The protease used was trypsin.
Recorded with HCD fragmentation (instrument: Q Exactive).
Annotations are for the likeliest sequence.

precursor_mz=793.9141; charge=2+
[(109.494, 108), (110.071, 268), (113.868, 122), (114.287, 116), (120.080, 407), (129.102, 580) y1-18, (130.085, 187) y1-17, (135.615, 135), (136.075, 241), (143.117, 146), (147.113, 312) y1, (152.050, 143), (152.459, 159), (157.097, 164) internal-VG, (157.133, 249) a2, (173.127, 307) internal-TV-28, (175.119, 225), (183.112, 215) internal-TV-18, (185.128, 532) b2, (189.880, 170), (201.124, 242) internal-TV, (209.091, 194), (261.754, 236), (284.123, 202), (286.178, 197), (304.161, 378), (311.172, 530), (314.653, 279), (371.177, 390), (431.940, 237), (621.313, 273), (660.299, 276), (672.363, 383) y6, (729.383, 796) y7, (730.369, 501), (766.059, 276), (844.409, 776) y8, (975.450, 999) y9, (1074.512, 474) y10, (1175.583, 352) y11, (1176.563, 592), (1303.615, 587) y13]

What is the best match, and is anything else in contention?
LAVGATVMN[Deamidated]GPDAEIK (prob. 0.98)

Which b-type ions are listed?
b2.

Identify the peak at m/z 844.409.
What appears at m/z 844.409 is y8, namely the last 8 residues (NGPDAEIK), charge 1+.

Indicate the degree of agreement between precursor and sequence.
The computed m/z is 793.9084; the error is therefore +7.2 ppm.